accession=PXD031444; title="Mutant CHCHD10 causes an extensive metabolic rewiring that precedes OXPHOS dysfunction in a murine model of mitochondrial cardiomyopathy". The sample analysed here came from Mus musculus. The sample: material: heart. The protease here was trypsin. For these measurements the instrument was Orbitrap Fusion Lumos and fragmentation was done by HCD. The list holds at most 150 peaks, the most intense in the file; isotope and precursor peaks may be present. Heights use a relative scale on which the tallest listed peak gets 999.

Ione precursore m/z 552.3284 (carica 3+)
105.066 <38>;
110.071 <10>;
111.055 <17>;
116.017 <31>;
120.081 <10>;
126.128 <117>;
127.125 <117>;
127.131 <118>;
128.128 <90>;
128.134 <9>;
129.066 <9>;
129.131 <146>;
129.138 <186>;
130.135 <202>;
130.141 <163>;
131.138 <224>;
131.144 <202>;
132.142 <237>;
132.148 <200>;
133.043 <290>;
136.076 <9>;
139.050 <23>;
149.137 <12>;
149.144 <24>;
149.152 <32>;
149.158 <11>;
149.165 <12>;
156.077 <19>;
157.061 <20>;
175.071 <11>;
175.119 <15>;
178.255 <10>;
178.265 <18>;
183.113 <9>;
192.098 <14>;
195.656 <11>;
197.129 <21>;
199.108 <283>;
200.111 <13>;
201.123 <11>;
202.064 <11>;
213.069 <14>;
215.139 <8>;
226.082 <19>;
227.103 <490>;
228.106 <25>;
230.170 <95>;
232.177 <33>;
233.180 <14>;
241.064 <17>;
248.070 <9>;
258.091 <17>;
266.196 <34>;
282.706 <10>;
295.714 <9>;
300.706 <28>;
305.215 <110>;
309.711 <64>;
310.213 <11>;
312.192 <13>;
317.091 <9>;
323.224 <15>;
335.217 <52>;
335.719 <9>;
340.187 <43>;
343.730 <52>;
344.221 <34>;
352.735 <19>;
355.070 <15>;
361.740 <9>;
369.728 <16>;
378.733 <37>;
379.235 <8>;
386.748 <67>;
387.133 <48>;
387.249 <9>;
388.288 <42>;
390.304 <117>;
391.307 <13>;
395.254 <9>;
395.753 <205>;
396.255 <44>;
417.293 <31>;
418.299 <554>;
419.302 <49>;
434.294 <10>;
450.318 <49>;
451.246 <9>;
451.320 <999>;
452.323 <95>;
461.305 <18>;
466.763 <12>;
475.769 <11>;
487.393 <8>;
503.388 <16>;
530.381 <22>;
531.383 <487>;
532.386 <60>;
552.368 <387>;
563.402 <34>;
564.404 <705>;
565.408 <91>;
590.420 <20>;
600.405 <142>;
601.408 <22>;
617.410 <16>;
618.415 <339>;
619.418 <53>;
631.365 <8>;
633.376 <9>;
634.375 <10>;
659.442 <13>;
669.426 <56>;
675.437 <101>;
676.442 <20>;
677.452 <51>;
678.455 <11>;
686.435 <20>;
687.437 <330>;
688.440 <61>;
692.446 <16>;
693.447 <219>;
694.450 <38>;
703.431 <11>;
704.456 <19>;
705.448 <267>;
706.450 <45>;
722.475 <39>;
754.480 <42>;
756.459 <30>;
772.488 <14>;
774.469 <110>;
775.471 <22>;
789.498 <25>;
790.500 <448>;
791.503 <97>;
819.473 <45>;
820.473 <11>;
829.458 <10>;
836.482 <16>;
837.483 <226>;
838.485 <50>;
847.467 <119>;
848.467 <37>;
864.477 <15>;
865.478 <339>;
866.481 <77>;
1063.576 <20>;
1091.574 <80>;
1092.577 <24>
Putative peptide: [+304.2071]-ILSSC[+57.0215]PEIK[+304.2071] (almost certain)
Modified residues: a TMTpro tag on the N-terminus, carbamidomethylation on C5 and a TMTpro tag on K9 | Theoretical neutral mass: 1653.9621 Da | Error: +0.8 ppm | Explained intensity: 83% | Bonds covered: 8 of 8 | Organism: Mus musculus | Residues whose order the peaks leave open: none
Annotated peaks:
126.128 → reporter
127.125 → reporter
127.131 → reporter
128.128 → reporter
128.134 → reporter
129.131 → reporter
129.138 → reporter
130.135 → reporter
130.141 → reporter
131.138 → reporter
131.144 → reporter
132.142 → reporter
132.148 → reporter
133.043 → immonium C(cam)
157.061 → SS-H2O internal
175.071 → SS internal
183.113 → LS-H2O internal
199.108 → PE-CO internal
200.111 → PE-CO internal iso1
201.123 → LS internal
227.103 → PE internal
228.106 → PE internal iso1
248.070 → SC[+57.0215] internal
258.091 → C[+57.0215]P internal
282.706 → y2^2
305.215 → cleaved tag
340.187 → PEI internal
386.748 → y4-H2O^2
387.133 → C[+57.0215]PE internal
387.249 → y4-H2O^2 iso1
390.304 → a1
391.307 → a1 iso1
395.753 → y4^2
396.255 → y4^2 iso1
418.299 → b1
419.302 → b1 iso1
434.294 → y1-NH3
451.320 → y1
452.323 → y1 iso1
466.763 → y5-H2O^2
475.769 → y5^2
503.388 → a2
531.383 → b2
532.386 → b2 iso1
564.404 → y2
565.408 → y2 iso1
590.420 → a3
600.405 → b3-H2O
601.408 → b3-H2O iso1
618.415 → b3
619.418 → b3 iso1
675.437 → y3-H2O
676.442 → y3-H2O iso1
677.452 → a4
678.455 → a4 iso1
687.437 → b4-H2O
688.440 → b4-H2O iso1
693.447 → y3
694.450 → y3 iso1
705.448 → b4
706.450 → b4 iso1
772.488 → y4-H2O
790.500 → y4
791.503 → y4 iso1
837.483 → a5
838.485 → a5 iso1
847.467 → b5-H2O
848.467 → b5-H2O iso1
865.478 → b5
866.481 → b5 iso1
1063.576 → a7
1091.574 → b7
1092.577 → b7 iso1